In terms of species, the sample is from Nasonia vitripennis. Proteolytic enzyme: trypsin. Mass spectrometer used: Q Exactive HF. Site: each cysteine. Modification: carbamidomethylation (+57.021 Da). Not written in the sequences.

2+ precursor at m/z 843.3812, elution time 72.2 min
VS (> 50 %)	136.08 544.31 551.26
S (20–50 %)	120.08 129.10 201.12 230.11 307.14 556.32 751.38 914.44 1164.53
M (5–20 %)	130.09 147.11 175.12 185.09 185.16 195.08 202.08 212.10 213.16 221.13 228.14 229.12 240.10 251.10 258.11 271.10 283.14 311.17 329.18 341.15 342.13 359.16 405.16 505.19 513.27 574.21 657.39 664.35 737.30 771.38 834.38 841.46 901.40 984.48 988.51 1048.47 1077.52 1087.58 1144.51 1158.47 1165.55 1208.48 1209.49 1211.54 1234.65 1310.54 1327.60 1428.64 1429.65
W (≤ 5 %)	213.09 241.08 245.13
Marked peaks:
* 147.11 = y(1)
* 307.14 = y(2)
* 551.26 = y(4)
* 664.35 = y(5)
* 751.38 = y(6)
* 914.44 = y(7)
* 1077.52 = y(8)
* 1164.53 = y(9)
* 1327.60 = y(10)
* 1428.64 = y(11)
* 258.11 = b(2)
* 359.16 = b(3)
* 129.10 = y(1)-18
* 130.09 = y(1)-17
* 240.10 = b(2)-18
* 241.08 = b(2)-17
* 341.15 = b(3)-18
* 342.13 = b(3)-17
* 505.19 = b(4)-17
* 230.11 = a(2)
* 834.38 = p-18^2
* 201.12 = int. SL
* 245.13 = int. PF
* 251.10 = int. YS
* 405.16 = int. PFC
* 120.08 = immonium F
* 136.08 = immonium Y
* 1429.65 = y(11) isotope
Proposed sequence: QETYSYYSLPFCK
ID confidence: 99%
Alternatives: -
Mods: only the fixed ones
Calculated monoisotopic mass: 1684.7443 Da
Matched intensity: 59%
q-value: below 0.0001
From protein: Transmembrane 9 superfamily member (100120759, A0A7M7GEB5)
Location: 49-61
Organism: Nasonia vitripennis
Neutral mass: 1684.748 Da
Residues the ladder does not order: Q1-E2, P10-F11